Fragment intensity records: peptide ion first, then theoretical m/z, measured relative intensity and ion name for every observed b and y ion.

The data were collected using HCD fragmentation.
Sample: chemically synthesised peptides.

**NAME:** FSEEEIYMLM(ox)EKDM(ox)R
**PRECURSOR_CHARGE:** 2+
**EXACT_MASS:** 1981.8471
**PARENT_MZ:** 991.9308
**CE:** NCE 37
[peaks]
'175.119','362' <y1>
'235.108','379' <b2>
'322.154','999' <y2>
'364.150','224' <b3>
'437.181','224' <y3>
'493.193','379' <b4>
'565.276','86' <y4>
'622.235','327' <b5>
'694.319','86' <y5>
'735.320','103' <b6>
'841.354','207' <y6>
'954.438','241' <y7>
'1085.479','103' <y8>
'1248.542','121' <y9>

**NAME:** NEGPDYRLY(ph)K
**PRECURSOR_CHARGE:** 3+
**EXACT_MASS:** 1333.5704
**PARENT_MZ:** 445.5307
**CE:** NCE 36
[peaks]
'147.113','370' <y1>
'244.093','40' <b2>
'390.142','150' <y2>
'411.699','999' <y5^2+>
'469.213','140' <y6^2+>
'503.227','100' <y3>
'517.739','350' <y7^2+>
'546.250','150' <y8^2+>
'822.391','160' <y5>
'937.418','170' <y6>

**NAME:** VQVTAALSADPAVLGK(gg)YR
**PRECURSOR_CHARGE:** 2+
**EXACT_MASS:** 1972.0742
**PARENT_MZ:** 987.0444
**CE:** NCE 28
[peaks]
'175.119','30' <y1>
'228.134','330' <b2>
'327.203','100' <b3>
'338.182','40' <y2>
'428.250','50' <b4>
'499.287','80' <b5>
'570.325','180' <b6>
'580.320','20' <y3>
'637.342','140' <y4>
'683.409','150' <b7>
'750.426','160' <y5>
'770.441','60' <b8>
'773.423','10' <y14^2+>
'823.947','20' <y15^2+>
'841.478','20' <b9>
'849.494','40' <y6>
'873.481','40' <y16^2+>
'920.531','20' <y7>
'956.505','70' <b10>
'1017.584','999' <y8>
'1132.611','360' <y9>
'1203.648','390' <y10>
'1223.663','10' <b13>
'1290.680','799' <y11>
'1403.764','380' <y12>
'1474.801','280' <y13>
'1545.838','130' <y14>
'1646.886','110' <y15>
'1745.954','50' <y16>

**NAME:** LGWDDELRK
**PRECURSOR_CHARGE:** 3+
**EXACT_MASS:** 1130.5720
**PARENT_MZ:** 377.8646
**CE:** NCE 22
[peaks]
'147.113','10' <y1>
'171.113','50' <b2>
'273.174','10' <y4^2+>
'330.687','30' <y5^2+>
'388.201','50' <y6^2+>
'416.298','20' <y3>
'481.241','200' <y7^2+>
'509.751','999' <y8^2+>
'545.341','20' <y4>
'660.367','50' <y5>
'775.394','110' <y6>

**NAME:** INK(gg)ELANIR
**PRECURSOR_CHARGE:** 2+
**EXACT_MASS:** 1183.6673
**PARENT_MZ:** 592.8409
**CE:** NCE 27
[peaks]
'175.119','200' <y1>
'228.134','190' <b2>
'288.203','70' <y2>
'402.246','200' <y3>
'470.272','230' <b3>
'473.283','400' <y4>
'479.277','549' <y7^2+>
'536.299','999' <y8^2+>
'586.367','490' <y5>
'599.315','130' <b4>
'712.399','90' <b5>
'715.410','799' <y6>
'957.548','579' <y7>
'1010.563','50' <b8>
'1071.591','110' <y8>

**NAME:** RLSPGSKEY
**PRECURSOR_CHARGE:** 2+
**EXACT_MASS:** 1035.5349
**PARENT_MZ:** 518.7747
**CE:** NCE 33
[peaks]
'182.081','150' <y1>
'270.192','30' <b2>
'311.124','30' <y2>
'357.224','200' <b3>
'363.716','30' <b7^2+>
'428.238','999' <b8^2+>
'439.219','50' <y3>
'511.299','270' <b5>
'526.251','20' <y4>
'598.331','699' <b6>
'680.325','60' <y6>
'726.426','599' <b7>
'767.357','10' <y7>
'855.468','90' <b8>